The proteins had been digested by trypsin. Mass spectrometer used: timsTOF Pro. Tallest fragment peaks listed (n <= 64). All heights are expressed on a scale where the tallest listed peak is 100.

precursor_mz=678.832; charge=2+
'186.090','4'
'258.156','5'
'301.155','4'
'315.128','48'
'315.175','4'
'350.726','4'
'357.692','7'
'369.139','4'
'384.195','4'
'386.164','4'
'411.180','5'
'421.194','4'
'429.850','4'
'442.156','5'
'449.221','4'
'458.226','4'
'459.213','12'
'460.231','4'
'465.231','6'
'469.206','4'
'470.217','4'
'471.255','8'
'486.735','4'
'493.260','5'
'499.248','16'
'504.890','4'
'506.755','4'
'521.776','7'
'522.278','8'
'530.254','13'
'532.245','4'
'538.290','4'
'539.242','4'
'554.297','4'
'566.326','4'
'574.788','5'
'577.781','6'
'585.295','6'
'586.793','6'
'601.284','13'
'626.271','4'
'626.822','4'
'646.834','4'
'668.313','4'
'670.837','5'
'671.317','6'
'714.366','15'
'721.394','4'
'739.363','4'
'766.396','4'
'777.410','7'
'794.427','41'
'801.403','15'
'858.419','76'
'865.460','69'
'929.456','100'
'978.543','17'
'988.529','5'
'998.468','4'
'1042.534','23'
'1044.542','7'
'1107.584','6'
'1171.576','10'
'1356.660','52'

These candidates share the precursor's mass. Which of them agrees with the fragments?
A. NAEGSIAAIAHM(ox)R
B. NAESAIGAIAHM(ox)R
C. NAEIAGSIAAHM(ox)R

Result: C, NAEIAGSIAAHM(ox)R. For the b and y ions, the match counts are 10 for A, 9 for B and 15 for C.

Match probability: 0.99
Peaks accounted for: b2 186.09; y2-CH4SO 258.16; b3 315.13; y6 2+ 357.69; b4-NH3 411.18; y8-NH3 2+ 421.19; y3 459.21; y9 2+ 465.23; a5 471.26; b5 499.25; y10 2+ 521.78; y10 2+ iso1 522.28; y4 530.25; b6-NH3 539.24; y11-NH3 2+ 577.78; y5 601.28; b7-NH3 626.27; precursor-CH4SO 2+ 646.83; y6 714.37; b8-NH3 739.36; y8-CH4SO 794.43; y7 801.40; y8 858.42; y9-CH4SO 865.46; y9 929.46; y10-CH4SO 978.54; y10 1042.53; y11-CH4SO 1107.58; y11 1171.58; precursor 1356.66